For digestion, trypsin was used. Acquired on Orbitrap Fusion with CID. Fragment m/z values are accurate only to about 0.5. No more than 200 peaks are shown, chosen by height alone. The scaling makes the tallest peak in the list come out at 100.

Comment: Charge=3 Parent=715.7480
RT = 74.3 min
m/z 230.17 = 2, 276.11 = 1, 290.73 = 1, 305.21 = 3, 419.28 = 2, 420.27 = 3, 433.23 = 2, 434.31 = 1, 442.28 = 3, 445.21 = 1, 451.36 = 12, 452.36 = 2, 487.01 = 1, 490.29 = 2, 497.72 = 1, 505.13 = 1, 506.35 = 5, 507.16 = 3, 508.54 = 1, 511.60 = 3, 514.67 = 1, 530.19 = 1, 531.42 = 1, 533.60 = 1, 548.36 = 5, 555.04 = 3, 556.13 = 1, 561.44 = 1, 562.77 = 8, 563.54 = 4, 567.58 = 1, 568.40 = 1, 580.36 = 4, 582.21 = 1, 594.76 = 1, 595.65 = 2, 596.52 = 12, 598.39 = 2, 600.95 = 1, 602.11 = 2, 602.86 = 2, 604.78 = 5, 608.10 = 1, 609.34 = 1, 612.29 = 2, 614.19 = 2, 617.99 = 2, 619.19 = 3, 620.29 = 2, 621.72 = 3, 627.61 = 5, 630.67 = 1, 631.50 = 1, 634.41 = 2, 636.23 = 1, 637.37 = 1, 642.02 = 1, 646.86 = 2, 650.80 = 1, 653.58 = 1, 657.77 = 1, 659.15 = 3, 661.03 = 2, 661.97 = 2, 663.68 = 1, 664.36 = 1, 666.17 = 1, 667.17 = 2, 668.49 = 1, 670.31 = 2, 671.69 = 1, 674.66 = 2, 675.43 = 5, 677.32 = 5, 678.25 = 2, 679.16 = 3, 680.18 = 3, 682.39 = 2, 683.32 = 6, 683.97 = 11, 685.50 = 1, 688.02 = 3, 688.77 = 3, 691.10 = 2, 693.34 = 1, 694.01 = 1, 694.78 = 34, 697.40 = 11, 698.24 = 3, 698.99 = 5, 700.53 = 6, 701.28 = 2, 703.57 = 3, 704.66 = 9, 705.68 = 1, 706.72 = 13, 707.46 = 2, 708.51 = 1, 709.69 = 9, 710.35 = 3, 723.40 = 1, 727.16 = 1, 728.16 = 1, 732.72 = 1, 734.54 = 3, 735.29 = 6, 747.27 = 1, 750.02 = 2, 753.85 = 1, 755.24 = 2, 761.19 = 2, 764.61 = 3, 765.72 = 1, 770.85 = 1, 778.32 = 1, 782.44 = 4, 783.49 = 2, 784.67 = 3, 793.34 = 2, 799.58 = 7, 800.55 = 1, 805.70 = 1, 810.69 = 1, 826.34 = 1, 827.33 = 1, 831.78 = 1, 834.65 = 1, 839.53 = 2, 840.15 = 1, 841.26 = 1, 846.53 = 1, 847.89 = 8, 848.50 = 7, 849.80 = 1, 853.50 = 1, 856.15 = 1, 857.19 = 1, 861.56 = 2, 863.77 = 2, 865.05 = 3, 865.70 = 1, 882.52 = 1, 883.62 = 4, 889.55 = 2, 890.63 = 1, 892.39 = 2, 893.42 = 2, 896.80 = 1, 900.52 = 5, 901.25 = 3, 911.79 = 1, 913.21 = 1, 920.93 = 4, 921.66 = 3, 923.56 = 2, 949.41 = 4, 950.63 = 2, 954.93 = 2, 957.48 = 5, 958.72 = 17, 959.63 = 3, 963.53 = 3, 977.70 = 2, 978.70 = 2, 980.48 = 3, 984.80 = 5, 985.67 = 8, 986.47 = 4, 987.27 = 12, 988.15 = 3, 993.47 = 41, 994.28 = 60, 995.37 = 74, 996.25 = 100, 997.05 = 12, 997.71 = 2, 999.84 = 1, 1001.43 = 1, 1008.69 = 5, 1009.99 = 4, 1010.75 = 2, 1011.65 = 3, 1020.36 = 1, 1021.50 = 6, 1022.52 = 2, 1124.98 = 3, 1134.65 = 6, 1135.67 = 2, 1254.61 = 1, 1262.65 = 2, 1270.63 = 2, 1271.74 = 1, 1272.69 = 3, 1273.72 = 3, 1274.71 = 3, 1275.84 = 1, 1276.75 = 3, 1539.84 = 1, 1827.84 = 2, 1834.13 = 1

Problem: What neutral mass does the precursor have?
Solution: The value is 2144.222 Da, the product of (m/z − 1.00728) and 3.

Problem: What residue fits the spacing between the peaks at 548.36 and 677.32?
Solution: Gap of 128.96 observed, consistent with residue mass 129.04 for glutamate (E).

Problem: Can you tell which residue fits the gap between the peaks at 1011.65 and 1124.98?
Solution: The step is 113.33; leucine or isoleucine (L/I) has residue mass 113.08 and matches it.

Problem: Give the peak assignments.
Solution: 451.36 y1 +K[+304.2071]; 883.62 y2 +K[+304.2071]; 1011.65 y3 +Q; 1124.98 y4 +I; 627.61 y5 2+ +E; 799.58 y8 2+ +ESQ; 548.36 b2 +[+304.2071]-NE; 677.32 b3 +E; 892.39 b5 +SQ; 1021.50 b6 +E; 1134.65 b7 +I; 993.47 y3-H2O or a6; 709.69 parent-H2O 3+; 452.36 y1 13C; 678.25 b3 13C; 1022.52 b6 13C; 1135.67 b7 13C

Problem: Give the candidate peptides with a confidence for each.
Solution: [+304.2071]-NEESQEIQK[+304.2071]K[+304.2071], 99%